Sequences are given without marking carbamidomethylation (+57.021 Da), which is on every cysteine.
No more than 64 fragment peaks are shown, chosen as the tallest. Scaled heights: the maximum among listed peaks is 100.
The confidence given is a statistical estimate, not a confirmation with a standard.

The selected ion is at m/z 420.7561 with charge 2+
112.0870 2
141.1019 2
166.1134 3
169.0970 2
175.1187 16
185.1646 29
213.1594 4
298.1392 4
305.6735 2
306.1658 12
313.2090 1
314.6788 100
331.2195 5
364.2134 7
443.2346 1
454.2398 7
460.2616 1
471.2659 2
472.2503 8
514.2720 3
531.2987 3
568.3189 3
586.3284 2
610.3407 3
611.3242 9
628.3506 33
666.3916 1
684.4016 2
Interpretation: LVPAERR
Est. probability: 99%
Formula: C36H65N13O10
Calculated monoisotopic mass: 839.4977 Da
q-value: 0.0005
Taxon: Homo sapiens
Precursor neutral mass: 839.498 Da
Order taken from the database: none
Fragment annotation:
immonium R-NH3 112.09
PA-CO internal 141.10
PA internal 169.10
y1 175.12
a2 185.16
b2 213.16
PAE internal 298.14
y5-H2O++ 305.67
y5-NH3++ 306.17
y2-H2O 313.21
y5++ 314.68
y2 331.22
y6++ 364.21
y3-NH3 443.23
PAER internal 454.24
y3 460.26
y4-NH3 514.27
y4 531.30
y5-H2O 610.34
y5-NH3 611.32
y5 628.35
b6 666.39

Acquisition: Origin (species): Homo sapiens. Experimental condition: material: right atrium biopsy; clinical group: mitral valve regurgitation; fraction: 9. Protease: trypsin. Instrument: Q Exactive (fragmentation by HCD).